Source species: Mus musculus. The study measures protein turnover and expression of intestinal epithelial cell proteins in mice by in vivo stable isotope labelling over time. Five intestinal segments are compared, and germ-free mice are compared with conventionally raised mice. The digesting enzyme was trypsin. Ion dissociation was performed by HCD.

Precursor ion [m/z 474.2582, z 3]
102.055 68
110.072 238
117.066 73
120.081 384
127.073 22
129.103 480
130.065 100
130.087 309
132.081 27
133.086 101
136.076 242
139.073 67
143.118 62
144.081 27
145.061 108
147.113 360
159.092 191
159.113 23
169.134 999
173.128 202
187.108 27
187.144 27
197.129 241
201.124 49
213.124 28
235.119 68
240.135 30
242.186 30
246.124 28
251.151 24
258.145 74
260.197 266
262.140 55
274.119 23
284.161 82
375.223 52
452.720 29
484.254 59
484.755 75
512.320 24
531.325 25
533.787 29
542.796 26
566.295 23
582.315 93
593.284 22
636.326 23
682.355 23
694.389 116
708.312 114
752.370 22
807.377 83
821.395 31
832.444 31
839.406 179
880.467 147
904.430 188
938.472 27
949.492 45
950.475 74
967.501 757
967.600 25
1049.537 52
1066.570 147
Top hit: SGIPVSWYRDLK (prob. 99%)
Precursor mass error: +1.2 ppm; Matched intensity: 68%; Bonds covered: 10 of 11; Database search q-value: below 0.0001; Residues the ladder does not order: S1-G2
Fragment matches: 147.11 y1+ | 260.20 y2+ | 375.22 y3+ | 531.33 y4+ | 694.39 y5+ | 880.47 y6+ | 967.50 y7+ | 484.25 y7++ | 1066.57 y8+ | 533.79 y8++ | 582.32 y9++ | 145.06 b2+ | 258.15 b3+ | 129.10 y1-H2O+ | 130.09 y1-NH3+ | 242.19 y2-H2O+ | 949.49 y7-H2O+ | 950.48 y7-NH3+ | 1049.54 y8-NH3+ | 240.14 b3-H2O+ | 117.07 a2+ | 159.11 int(VS-CO) | 169.13 int(PV-CO) | 187.11 int(VS) | 197.13 int(PV) | 246.12 int(SW-CO) | 274.12 int(SW) | 284.16 int(PVS) | 593.28 int(SWYR) | 136.08 Y immonium | 159.09 W immonium